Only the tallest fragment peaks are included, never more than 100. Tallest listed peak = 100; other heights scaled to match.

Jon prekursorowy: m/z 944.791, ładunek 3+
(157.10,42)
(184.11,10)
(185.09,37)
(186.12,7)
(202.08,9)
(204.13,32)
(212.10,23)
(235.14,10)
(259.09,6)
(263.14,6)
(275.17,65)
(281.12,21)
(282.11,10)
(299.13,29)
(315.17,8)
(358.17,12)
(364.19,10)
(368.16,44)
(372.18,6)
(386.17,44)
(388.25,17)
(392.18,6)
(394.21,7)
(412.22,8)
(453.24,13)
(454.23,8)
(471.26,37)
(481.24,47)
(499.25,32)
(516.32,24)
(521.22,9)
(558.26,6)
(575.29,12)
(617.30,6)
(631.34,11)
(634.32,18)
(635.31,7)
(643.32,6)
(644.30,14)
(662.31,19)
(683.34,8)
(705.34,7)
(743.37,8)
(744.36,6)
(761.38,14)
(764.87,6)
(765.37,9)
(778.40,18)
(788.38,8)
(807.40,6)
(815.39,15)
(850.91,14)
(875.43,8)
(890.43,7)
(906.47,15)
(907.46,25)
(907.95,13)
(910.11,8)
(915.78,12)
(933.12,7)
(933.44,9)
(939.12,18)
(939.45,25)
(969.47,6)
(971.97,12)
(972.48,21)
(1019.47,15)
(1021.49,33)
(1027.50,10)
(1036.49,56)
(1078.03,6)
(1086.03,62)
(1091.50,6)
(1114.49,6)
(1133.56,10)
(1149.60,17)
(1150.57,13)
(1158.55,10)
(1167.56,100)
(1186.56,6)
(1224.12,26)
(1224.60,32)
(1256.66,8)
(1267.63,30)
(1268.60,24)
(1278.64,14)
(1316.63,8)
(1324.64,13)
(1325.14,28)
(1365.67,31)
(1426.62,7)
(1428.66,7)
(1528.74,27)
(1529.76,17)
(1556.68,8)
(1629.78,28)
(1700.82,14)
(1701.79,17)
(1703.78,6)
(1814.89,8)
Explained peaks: 204.13 = y2+ +GK; 275.17 = y3+ +A; 388.25 = y4+ +I; 516.32 = y5+ +Q; 631.34 = y6+ +D; 778.40 = y7+ +F; 906.47 = y8+ +Q; 1021.49 = y9+ +D; 1149.60 = y10+ +K; 1278.64 = y11+ +E; 1365.67 = y12+ +S; 683.34 = y12++; 1528.74 = y13+ +Y; 764.87 = y13++; 1629.78 = y14+ +T; 815.39 = y14++; 1700.82 = y15+ +A; 850.91 = y15++; 907.46 = y16++ +L; 971.97 = y17++ +E; 1036.49 = y18++ +E; 1086.03 = y19++ +V; 1167.56 = y20++ +Y; 1224.12 = y21++ +L; 1267.63 = y22++ +S; 1324.64 = y23++ +N; 915.78 = y24+++ +P; 185.09 = b2+ +SP; 299.13 = b3+ +N; 386.17 = b4+ +S; 499.25 = b5+ +L; 662.31 = b6+ +Y; 761.38 = b7+ +V; 890.43 = b8+ +E; 1019.47 = b9+ +E; 186.12 = y2-H2O+; 1027.50 = y18-H2O++; 1158.55 = y20-H2O++; 281.12 = b3-H2O+; 282.11 = b3-NH3+; 368.16 = b4-H2O+; 481.24 = b5-H2O+; 644.30 = b6-H2O+; 743.37 = b7-H2O+; 744.36 = b7-NH3+; 1186.56 = b11-NH3+; 157.10 = a2+; 471.26 = a5+; 634.32 = a6+; 939.12 = precursor-NH3+++; 184.11 = internal PN-CO; 202.08 = internal NS; 212.10 = internal PN; 235.14 = internal YV-CO; 259.09 = internal EE; 263.14 = internal YV; 315.17 = internal NSL; 364.19 = internal SLY; 372.18 = internal EEL; 392.18 = internal YVE; 412.22 = internal PNSL; 521.22 = internal YVEE; 765.37 = y13++ isotope; 1325.14 = y23++ isotope
What it could be: {"SPNSLYVEELATYSEKDQFDQIAGK": "99%"}
Mods: none | Explained intensity: 78% | Cleavages seen: 23 of 24 | Source protein: Argininosuccinate synthase (argG, O67213) | Observed mass: 2831.351 Da | Residues whose order the peaks leave open: G24-K25

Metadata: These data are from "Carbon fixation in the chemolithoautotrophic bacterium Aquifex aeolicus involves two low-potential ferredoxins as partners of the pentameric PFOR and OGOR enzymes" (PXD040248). Sample: Aquifex aeolicus. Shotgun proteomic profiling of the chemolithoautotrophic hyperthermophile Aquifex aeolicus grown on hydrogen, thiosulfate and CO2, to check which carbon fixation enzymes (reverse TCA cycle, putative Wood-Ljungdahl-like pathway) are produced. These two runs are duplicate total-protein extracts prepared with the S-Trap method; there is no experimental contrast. Proteolysis: trypsin. Fragmentation was carried out by HCD, with Q Exactive as the instrument.